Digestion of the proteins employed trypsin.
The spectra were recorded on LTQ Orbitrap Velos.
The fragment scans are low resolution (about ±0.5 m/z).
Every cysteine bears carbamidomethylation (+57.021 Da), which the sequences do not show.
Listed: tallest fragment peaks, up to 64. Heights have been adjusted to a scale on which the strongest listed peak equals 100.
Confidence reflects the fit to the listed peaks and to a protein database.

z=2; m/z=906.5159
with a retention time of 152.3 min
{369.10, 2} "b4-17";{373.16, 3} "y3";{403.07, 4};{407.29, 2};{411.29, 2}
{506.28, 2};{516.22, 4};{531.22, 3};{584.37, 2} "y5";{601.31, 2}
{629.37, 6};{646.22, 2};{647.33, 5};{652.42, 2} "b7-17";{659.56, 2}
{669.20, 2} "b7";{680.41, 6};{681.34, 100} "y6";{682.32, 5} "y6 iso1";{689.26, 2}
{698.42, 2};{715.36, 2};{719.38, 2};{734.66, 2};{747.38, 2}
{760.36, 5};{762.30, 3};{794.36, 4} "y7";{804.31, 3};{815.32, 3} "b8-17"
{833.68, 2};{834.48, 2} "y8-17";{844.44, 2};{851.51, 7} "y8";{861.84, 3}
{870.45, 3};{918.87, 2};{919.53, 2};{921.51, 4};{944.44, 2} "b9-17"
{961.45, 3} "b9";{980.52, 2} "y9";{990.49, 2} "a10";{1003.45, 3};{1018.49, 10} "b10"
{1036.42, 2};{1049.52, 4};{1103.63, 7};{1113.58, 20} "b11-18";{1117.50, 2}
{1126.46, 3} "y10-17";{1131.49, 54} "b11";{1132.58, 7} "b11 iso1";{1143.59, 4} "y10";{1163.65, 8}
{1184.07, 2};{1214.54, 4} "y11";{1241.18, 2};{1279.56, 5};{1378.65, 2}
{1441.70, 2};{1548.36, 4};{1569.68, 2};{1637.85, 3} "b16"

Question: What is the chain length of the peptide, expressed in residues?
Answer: A total of 17 residues.

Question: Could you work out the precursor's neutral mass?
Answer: 1811.017 Da [(m/z − 1.00728) × 2].

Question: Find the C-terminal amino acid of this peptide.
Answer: R, that is, arginine.

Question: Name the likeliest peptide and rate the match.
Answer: ALNSLVAYEGIPPNVVR
Probability: 0.99
Next best: n/a

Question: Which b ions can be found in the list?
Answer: b7, b9, b10, b11 and b16.